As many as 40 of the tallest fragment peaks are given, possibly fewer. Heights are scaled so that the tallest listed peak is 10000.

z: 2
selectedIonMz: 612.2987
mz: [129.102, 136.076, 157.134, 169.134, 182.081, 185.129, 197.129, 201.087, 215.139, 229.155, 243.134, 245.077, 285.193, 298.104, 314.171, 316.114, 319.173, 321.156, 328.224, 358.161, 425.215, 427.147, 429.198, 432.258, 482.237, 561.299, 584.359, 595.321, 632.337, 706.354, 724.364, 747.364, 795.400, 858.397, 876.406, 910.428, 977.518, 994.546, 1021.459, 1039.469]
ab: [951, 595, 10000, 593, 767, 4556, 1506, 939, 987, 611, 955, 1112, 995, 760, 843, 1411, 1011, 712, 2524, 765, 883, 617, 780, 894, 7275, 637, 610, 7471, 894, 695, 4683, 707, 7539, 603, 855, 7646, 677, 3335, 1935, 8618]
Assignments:
182.081	y1+
425.215	y3+
482.237	y4+
595.321	y5+
724.364	y6+
795.400	y7+
910.428	y8+
1039.469	y9+
185.129	b2+
314.171	b3+
429.198	b4+
321.156	y2-NH3+
706.354	y6-H2O+
1021.459	y9-H2O+
157.134	a2+
201.087	internal AE
215.139	internal LE-CO
243.134	internal LE
245.077	internal ED
298.104	internal EDA-H2O
316.114	internal EDA
358.161	internal LED
136.076	Imm-Y
Putative peptide: ALEDAEIGSRY 99%
Mods: none | Molecular formula: C52H82N14O20 | Monoisotopic mass: 1222.5830 Da | Error: -0.1 ppm | Intensity explained: 80% | Cleavages seen: 8 of 10 | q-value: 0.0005 | Protein match: La-related protein 1 (larp-1, D5MCN2) | Residues: 1055-1065 | Order not shown by the fragments: A1-L2, S9-R10

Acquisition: Sample origin: Caenorhabditis elegans. Sample conditions: strain: syp-4::ha(ie29); gfp::cosa-1(meIs8); genotype: HA-tagged SYP-4, GFP-tagged COSA-1; material: meiotic nuclei from germline; time: young adult (48 hours after L1); medium: peptone-enriched nematode growth medium with E. coli OP50; treatment: bait: anti-HA antibody (SYP-4::HA); extract: anti-HA immunoprecipitation, in-gel digestion. Protein digestion was performed with chymotrypsin.